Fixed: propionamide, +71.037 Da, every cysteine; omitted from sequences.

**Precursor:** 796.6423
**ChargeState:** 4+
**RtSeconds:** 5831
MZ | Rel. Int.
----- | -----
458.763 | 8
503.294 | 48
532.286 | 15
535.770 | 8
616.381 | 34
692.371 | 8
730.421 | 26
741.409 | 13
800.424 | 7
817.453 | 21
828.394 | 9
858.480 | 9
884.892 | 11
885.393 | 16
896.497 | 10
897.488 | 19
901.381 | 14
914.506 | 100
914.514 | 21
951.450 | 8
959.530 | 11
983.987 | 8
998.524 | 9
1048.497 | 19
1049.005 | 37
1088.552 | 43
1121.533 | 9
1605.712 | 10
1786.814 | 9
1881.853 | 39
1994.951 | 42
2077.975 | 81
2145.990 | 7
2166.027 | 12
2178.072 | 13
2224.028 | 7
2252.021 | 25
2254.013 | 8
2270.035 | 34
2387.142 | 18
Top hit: SKDYEFMWNPHLGYILTCPSNLGTGLR [very likely]
Chemical formula: C144H215N37O41S2
Calculated monoisotopic mass: 3182.5318 Da
Mass error: +2.6 ppm
Explained intensity: 76%
Cleavages seen: 11 of 26
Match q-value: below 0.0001
Protein match: Creatine kinase B-type (CKB, P12277)
Organism: Homo sapiens
Residues whose order the peaks leave open: S1-M7, W8-G13, G23-R27
Assignments:
m/z 503.294: y5
m/z 616.381: y6
m/z 730.421: y7
m/z 817.453: y8
m/z 914.506: y9
m/z 1088.552: y10
m/z 901.381: b7
m/z 1605.712: b13
m/z 884.892: b14²⁺
m/z 1881.853: b15
m/z 1994.951: b16
m/z 1048.497: b17²⁺
m/z 2270.035: b18
m/z 800.424: y8-NH3
m/z 896.497: y9-H2O
m/z 897.488: y9-NH3
m/z 535.770: y10-H2O²⁺
m/z 2077.975: b17-H2O
m/z 2252.021: b18-H2O
m/z 885.393: b14²⁺ M+1
m/z 1049.005: b17²⁺ M+1

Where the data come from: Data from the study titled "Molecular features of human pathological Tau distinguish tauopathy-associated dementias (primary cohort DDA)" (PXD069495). The sample was obtained from Homo sapiens. Sample conditions: material: cerebral cortex; clinical group: Alzheimer disease; extract: sarkosyl-insoluble fraction. Cleavage enzyme: trypsin. Data acquired on timsTOF Pro.